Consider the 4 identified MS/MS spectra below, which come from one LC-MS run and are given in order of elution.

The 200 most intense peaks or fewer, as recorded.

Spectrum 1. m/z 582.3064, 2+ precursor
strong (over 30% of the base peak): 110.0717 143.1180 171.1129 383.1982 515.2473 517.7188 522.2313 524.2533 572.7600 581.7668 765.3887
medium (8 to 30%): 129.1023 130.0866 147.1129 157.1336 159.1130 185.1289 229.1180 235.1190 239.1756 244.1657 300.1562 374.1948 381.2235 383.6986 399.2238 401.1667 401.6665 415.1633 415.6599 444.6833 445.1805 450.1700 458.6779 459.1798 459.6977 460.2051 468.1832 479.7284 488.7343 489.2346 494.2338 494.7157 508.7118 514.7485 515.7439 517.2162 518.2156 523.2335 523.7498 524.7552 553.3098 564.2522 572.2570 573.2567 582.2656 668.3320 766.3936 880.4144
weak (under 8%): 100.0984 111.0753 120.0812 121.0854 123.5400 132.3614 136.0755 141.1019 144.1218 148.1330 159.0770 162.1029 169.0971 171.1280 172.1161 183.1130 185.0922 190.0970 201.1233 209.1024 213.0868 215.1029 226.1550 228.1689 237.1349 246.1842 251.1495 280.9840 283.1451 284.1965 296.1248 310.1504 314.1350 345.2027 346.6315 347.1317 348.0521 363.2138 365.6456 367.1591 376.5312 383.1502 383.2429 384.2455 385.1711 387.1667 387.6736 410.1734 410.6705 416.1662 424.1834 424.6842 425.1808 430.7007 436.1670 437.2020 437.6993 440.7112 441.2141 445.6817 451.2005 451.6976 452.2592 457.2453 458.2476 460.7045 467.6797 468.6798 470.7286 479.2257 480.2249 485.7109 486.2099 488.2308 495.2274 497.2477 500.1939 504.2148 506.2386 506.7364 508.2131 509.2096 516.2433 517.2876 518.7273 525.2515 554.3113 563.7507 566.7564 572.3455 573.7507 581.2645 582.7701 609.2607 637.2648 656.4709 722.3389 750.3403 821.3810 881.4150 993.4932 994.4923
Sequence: VALDPDTAHPK
Posterior probability: 0.99
Molecular formula: C51H82N14O17
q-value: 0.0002
Peak annotations: 110.0717 H immonium, 111.0753 H immonium isotope, 129.1023 y1-H2O+, 130.0866 y1-NH3+, 143.1180 a2+, 144.1218 a2+ isotope, 147.1129 y1+, 157.1336 int AL-CO, 171.1129 b2+, 172.1161 b2+ isotope, 185.0922 int DP-CO, 185.1289 int AL, 201.1233 int LD-CO, 209.1024 int AH, 213.0868 int DP, 226.1550 y2-H2O+, 229.1180 int LD, 235.1190 int HP, 244.1657 y2+, 284.1965 b3+, 296.1248 int PDT-H2O, 300.1562 int ALD, 310.1504 int TAH, 314.1350 int PDT, 363.2138 y3-H2O+, 374.1948 y7-H2O++, 381.2235 y3+, 383.1982 y7++, 383.6986 y7++ isotope, 385.1711 int PDTA, 399.2238 b4+, 425.1808 int DTAH, 440.7112 y8++, 441.2141 y8++ isotope, 452.2592 y4+, 522.2313 int PDTAH, 523.2335 int PDTAH isotope, 524.2533 y10-NH3++, 524.7552 y10-NH3++ isotope, 553.3098 y5+, 554.3113 y5+ isotope, 668.3320 y6+, 765.3887 y7+, 766.3936 y7+ isotope, 880.4144 y8+, 881.4150 y8+ isotope, 993.4932 y9+, 994.4923 y9+ isotope

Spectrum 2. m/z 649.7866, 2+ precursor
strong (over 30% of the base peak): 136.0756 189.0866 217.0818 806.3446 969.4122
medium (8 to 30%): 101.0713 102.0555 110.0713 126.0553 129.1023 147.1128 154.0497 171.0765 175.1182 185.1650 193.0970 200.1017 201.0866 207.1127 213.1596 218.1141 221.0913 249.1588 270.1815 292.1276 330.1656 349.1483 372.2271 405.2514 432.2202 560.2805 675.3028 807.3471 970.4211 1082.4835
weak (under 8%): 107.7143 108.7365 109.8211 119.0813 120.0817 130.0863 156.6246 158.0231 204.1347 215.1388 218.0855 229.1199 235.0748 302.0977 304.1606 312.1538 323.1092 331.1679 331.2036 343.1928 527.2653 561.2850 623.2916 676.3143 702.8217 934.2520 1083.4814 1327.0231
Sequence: SELYMDQQER
Posterior probability: 0.99
Molecular formula: C53H83N15O21S
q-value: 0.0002
Peak annotations: 101.0713 Q immonium, 102.0555 E immonium, 136.0756 Y immonium, 175.1182 y1+, 189.0866 a2+, 217.0818 b2+, 218.0855 b2+ isotope, 304.1606 y2+, 312.1538 b3-H2O+, 330.1656 b3+, 331.1679 b3+ isotope, 432.2202 y3+, 560.2805 y4+, 561.2850 y4+ isotope, 675.3028 y5+, 806.3446 y6+, 807.3471 y6+ isotope, 969.4122 y7+, 970.4211 y7+ isotope, 1082.4835 y8+, 1083.4814 y8+ isotope

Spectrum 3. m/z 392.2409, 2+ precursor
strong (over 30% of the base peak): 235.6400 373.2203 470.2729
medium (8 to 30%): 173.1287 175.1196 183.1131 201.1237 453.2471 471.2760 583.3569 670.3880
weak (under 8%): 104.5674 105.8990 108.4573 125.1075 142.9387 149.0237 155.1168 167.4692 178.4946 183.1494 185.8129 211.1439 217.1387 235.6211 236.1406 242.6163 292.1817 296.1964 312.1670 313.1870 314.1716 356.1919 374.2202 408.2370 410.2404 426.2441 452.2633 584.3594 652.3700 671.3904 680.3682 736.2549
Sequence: LSLPPTR
Posterior probability: 0.99
Molecular formula: C35H62N10O10
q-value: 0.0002
Peak annotations: 173.1287 a2+, 175.1196 y1+, 183.1131 b2-H2O+, 183.1494 int LP-CO, 201.1237 b2+, 211.1439 int LP, 235.6400 y4++, 236.1406 y4++ isotope, 292.1817 y5++, 296.1964 b3-H2O+, 356.1919 y3-NH3+, 373.2203 y3+, 374.2202 y3+ isotope, 452.2633 y4-H2O+, 453.2471 y4-NH3+, 470.2729 y4+, 471.2760 y4+ isotope, 583.3569 y5+, 584.3594 y5+ isotope, 670.3880 y6+, 671.3904 y6+ isotope

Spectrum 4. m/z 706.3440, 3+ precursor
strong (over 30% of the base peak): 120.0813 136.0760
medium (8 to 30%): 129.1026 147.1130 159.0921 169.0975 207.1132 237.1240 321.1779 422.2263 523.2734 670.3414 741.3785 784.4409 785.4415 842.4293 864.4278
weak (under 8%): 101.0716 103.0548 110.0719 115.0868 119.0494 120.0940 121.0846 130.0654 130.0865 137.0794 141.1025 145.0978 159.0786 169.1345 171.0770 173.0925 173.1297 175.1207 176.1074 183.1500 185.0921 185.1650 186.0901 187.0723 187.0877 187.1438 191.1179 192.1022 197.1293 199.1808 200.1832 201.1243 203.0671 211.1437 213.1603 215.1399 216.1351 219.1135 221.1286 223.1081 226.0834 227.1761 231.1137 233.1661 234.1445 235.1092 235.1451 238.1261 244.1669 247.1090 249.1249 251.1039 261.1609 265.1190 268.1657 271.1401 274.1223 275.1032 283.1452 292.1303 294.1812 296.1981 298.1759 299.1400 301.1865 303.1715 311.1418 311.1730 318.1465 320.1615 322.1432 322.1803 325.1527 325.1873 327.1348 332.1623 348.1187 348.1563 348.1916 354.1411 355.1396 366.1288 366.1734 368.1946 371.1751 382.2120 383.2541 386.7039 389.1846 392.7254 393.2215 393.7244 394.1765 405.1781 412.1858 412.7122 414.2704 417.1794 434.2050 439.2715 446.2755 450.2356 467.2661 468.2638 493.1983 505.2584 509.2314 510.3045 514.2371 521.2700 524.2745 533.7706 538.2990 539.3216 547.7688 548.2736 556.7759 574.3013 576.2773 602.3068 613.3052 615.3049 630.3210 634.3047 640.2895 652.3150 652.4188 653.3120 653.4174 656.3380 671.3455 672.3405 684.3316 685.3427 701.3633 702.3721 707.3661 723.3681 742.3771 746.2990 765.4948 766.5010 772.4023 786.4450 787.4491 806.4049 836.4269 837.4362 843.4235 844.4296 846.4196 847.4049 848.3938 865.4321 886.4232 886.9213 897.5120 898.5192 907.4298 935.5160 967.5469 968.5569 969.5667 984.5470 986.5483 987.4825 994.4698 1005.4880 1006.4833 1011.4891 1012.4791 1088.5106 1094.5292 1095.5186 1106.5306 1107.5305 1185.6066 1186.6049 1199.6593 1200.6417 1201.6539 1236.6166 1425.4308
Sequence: APVNGVYYFTYTAFTTSSK
Posterior probability: 0.99
Molecular formula: C100H141N21O30
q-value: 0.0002
Peak annotations: 120.0813 F immonium, 121.0846 F immonium isotope, 129.1026 y1-H2O+, 130.0865 y1-NH3+, 136.0760 Y immonium, 137.0794 Y immonium isotope, 141.1025 a2+, 145.0978 int TA-CO, 147.1130 y1+, 169.0975 b2+, 169.1345 int PV-CO, 173.0925 int TA, 191.1179 int AF-CO, 197.1293 int PV, 216.1351 y2-H2O+, 219.1135 int AF, 221.1286 int FT-CO, 231.1137 int FT-H2O, 234.1445 y2+, 235.1451 y2+ isotope, 237.1240 int TY-CO, 238.1261 int TY-CO isotope, 247.1090 int TY-H2O, 249.1249 int FT, 265.1190 int TY, 268.1657 b3+, 271.1401 int VNG, 283.1452 int YF-CO, 299.1400 int YY-CO, 311.1418 int YF, 311.1730 int PVN, 320.1615 int GVY, 321.1779 y3+, 322.1803 y3+ isotope, 327.1348 int YY, 368.1946 int PVNG, 382.2120 b4+, 394.1765 int YFT-H2O, 412.1858 int YFT, 412.7122 y8-H2O++, 422.2263 y4+, 434.2050 int NGVY, 505.2584 y5-H2O+, 510.3045 a6+, 521.2700 b6-NH3+, 523.2734 y5+, 524.2745 y5+ isotope, 538.2990 b6+, 630.3210 int PVNGVY, 653.3120 y6-NH3+, 670.3414 y6+, 671.3455 y6+ isotope, 684.3316 b7-NH3+, 701.3633 b7+, 702.3721 b7+ isotope, 723.3681 y7-H2O+, 741.3785 y7+, 742.3771 y7+ isotope, 836.4269 a8+, 837.4362 a8+ isotope, 842.4293 y8+, 846.4196 b8-H2O+, 847.4049 b8-NH3+, 864.4278 b8+, 865.4321 b8+ isotope, 987.4825 y9-H2O+, 994.4698 b9-NH3+, 1005.4880 y9+, 1006.4833 y9+ isotope, 1011.4891 b9+, 1094.5292 b10-H2O+, 1095.5186 b10-NH3+, 1106.5306 y10+, 1107.5305 y10+ isotope
Likely interfering peptide: LRTPALLSDYSLPIC(cam)LGPK, charge 3, m/z 705.40; its peaks: 244.1669 y2+, 301.1865 y3+, 414.2704 y4+, 574.3013 y5+, 652.4188 b6+, 765.4948 b7+, 784.4409 y7+

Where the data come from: The biological material was derived from Salmo salar. Digest: trypsin. Run on Q Exactive, fragmented with HCD.